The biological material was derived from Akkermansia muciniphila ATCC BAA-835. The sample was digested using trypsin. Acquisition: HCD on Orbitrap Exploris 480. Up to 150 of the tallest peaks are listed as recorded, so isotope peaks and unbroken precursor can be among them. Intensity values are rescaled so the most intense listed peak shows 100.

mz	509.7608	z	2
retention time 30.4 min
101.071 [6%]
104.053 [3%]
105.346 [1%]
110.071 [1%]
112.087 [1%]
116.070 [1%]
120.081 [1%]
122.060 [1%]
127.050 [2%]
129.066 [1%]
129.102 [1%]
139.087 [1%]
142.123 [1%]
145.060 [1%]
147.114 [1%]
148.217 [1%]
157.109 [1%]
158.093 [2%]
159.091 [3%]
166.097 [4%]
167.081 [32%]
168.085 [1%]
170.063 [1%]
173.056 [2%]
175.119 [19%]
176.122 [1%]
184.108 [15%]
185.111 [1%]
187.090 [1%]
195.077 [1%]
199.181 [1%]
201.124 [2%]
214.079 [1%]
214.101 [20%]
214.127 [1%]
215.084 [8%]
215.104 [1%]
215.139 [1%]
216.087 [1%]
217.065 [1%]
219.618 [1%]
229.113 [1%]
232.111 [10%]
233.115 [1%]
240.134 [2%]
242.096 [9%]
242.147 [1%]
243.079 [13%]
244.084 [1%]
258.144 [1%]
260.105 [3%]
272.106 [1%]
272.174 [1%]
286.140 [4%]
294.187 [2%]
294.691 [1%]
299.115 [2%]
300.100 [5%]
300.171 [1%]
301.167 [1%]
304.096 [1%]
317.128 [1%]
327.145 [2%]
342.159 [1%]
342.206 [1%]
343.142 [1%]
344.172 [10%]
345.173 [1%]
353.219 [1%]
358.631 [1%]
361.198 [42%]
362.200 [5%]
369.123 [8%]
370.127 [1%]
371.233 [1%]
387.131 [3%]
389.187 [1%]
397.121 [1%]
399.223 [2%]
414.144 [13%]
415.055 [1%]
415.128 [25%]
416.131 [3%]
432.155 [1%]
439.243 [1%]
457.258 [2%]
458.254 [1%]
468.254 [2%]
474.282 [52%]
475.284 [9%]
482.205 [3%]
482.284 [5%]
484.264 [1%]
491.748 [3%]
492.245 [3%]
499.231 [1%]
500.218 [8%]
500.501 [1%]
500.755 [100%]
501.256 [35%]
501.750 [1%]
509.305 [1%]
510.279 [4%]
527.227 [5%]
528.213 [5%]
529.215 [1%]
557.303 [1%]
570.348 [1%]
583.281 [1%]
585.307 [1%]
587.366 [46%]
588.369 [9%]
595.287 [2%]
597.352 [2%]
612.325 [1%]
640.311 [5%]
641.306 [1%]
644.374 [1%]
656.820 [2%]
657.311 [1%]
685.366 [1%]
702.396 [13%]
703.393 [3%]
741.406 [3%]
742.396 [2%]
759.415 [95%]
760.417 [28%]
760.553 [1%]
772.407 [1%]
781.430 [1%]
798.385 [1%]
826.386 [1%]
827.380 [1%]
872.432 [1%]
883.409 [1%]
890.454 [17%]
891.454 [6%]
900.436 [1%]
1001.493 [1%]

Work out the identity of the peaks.
101.071 -> a1, 104.053 -> imm. M, 112.087 -> imm. R-NH3, 145.060 -> internal GD-CO, 157.109 -> y1-H2O, 158.093 -> y1-NH3, 159.091 -> imm. W, 173.056 -> internal GD, 175.119 -> y1, 176.122 -> y1 13C, 232.111 -> a2, 233.115 -> a2 13C, 242.096 -> b2-H2O, 243.079 -> b2-NH3, 244.084 -> b2-NH3 13C, 260.105 -> b2, 272.174 -> internal IW-CO, 286.140 -> internal GDI, 294.187 -> y4^2, 294.691 -> y4^2 13C, 299.115 -> b3-H2O, 300.100 -> b3-NH3, 300.171 -> internal IW, 304.096 -> internal MGD, 317.128 -> b3, 344.172 -> y2-NH3, 345.173 -> y2-NH3 13C, 361.198 -> y2, 362.200 -> y2 13C, 399.223 -> internal GDII, 414.144 -> b4-H2O, 415.128 -> b4-NH3, 416.131 -> b4-NH3 13C, 432.155 -> b4, 457.258 -> y3-NH3, 474.282 -> y3, 475.284 -> y3 13C, 500.755 -> p-H2O^2, 501.256 -> p-H2O^2 13C, 527.227 -> b5-H2O, 528.213 -> b5-NH3, 529.215 -> b5-NH3 13C, 587.366 -> y4, 588.369 -> y4 13C, 640.311 -> b6-H2O, 685.366 -> y5-NH3, 702.396 -> y5, 703.393 -> y5 13C, 741.406 -> y6-H2O, 759.415 -> y6, 760.417 -> y6 13C, 826.386 -> b7-H2O, 827.380 -> b7-NH3, 890.454 -> y7, 891.454 -> y7 13C

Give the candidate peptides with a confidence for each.
  QMGDIIWR - 99%

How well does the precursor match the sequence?
Using the theoretical m/z of 509.7606, one obtains an error of +0.5 ppm.

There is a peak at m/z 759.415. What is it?
m/z 759.415 = y6; the last 6 residues (GDIIWR), charge 1+.